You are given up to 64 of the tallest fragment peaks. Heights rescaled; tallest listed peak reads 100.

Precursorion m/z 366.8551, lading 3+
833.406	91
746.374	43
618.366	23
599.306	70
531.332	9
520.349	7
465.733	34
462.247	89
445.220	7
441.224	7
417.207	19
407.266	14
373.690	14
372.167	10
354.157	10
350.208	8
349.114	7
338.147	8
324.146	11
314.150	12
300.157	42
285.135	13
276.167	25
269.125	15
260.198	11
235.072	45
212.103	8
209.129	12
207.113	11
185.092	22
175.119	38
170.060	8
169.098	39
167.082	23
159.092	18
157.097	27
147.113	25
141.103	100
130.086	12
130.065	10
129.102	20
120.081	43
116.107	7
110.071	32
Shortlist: {"PAPSFHWTR": 0.99}
Calculated mass: 1097.5407 Da; Share of listed intensity explained: 75%; Backbone bonds with an ion: 7 of 8; Source protein: Neurofascin (NFASC, O94856); Protein positions: 69-77; Protein's organism: Homo sapiens; Observed mass: 1097.543 Da; Residues the ladder does not order: P1-A2
Assigned peaks: imm(H) at 110.07, imm(F) at 120.08, a2 at 141.10, int. PS-CO at 157.10, imm(W) at 159.09, int. PS-H2O at 167.08, b2 at 169.10, y1 at 175.12, int. PS at 185.09, y2 at 276.17, int. FH at 285.14, y4++ at 300.16, int. HW at 324.15, int. SFH-H2O at 354.16, int. SFH at 372.17, y5++ at 373.69, y6++ at 417.21, y3-NH3 at 445.22, y3 at 462.25, y7++ at 465.73, y4 at 599.31, y5 at 746.37, y6 at 833.41

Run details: This sample is of Homo sapiens origin. Sample details: clinical group: histologically normal; time: adult; material: frontal cortex; extract: basic reversed-phase peptide fractionation; method: basic reversed-phase fractionation, LTQ Orbitrap Elite; fraction: 12. Peptide fragmentation: HCD.